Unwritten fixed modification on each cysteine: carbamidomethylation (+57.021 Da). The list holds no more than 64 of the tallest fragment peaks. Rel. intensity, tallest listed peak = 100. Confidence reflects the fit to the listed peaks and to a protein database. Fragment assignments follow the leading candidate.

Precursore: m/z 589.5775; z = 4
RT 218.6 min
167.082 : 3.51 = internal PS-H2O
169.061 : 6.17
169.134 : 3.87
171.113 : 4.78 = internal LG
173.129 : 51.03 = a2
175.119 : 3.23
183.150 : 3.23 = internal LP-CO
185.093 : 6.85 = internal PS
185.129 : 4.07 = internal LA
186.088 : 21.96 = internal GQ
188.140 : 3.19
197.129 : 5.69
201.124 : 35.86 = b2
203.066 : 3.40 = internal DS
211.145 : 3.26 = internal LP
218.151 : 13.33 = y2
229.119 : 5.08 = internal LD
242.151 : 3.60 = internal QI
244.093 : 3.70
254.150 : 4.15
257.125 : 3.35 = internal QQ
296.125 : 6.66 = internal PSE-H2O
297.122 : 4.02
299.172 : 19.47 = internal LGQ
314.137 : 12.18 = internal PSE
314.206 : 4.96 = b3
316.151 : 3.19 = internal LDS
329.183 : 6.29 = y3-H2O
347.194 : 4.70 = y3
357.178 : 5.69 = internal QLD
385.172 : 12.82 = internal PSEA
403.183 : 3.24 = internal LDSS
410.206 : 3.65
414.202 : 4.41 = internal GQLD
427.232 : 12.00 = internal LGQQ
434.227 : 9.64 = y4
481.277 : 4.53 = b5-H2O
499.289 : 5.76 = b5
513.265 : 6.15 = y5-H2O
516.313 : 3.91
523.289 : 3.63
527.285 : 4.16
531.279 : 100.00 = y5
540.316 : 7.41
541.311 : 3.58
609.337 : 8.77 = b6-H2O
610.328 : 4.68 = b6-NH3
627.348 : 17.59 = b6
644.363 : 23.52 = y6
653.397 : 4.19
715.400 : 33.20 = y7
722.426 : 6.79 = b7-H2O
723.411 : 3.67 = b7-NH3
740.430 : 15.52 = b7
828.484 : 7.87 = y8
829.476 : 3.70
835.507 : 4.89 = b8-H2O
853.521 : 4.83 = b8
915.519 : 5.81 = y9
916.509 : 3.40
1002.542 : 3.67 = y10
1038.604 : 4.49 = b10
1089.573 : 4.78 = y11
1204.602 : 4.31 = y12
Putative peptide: TVLGQQILGQLDSSSLALPSEAK 0.99
Modifications: none
Mass error: +4.9 ppm
Explained intensity: 88%
Bonds covered: 18 of 22
From protein: Plakophilin-2 (PKP2, Q99959)
Position in protein: 15-37
Species: Homo sapiens
Neutral mass: 2354.281 Da
Order not shown by the fragments: T1-V2, G4-Q5, G9-Q10, A22-K23

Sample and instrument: Sample from Homo sapiens. Experimental condition: material: cell line; strain: CAOV3. The protein sample was treated with trypsin for digestion. Note that fragmentation was by HCD.